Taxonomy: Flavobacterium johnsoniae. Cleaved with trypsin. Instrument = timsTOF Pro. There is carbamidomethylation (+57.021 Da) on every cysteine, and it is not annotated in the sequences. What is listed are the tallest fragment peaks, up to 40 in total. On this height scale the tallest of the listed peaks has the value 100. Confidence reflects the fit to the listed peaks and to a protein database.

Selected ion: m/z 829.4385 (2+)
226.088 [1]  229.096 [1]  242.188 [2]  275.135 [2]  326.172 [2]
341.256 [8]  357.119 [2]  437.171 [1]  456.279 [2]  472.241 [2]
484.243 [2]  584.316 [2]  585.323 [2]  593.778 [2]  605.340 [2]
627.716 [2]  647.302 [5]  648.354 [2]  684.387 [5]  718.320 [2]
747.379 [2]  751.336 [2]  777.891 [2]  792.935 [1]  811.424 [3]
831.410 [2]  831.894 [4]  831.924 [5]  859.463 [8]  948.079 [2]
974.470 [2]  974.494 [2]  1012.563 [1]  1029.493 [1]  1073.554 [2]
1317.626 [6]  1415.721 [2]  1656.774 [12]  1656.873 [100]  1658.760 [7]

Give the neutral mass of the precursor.
With 1.00728 as the proton mass, (m/z − 1.00728) × 2 = 1656.862 Da.

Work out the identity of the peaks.
647.302 [y5], 859.463 [y7], 974.494 [y8], 1073.554 [y9], 1317.626 [y11], 242.188 [b2], 341.256 [b3], 456.279 [b4], 585.323 [b5], 684.387 [b6], 584.316 [b11-H2O^2+], 747.379 [b13-H2O^2+], 472.241 [internal KVDE]

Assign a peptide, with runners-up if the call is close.
LKVDEVN[+0.9840]LVSSYYK (confidence 99%)

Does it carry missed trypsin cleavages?
1 in total, after K2.

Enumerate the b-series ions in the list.
b2, b3, b4, b5 and b6.

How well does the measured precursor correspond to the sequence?
The error is +0.8 ppm, given a calculated m/z of 829.4378.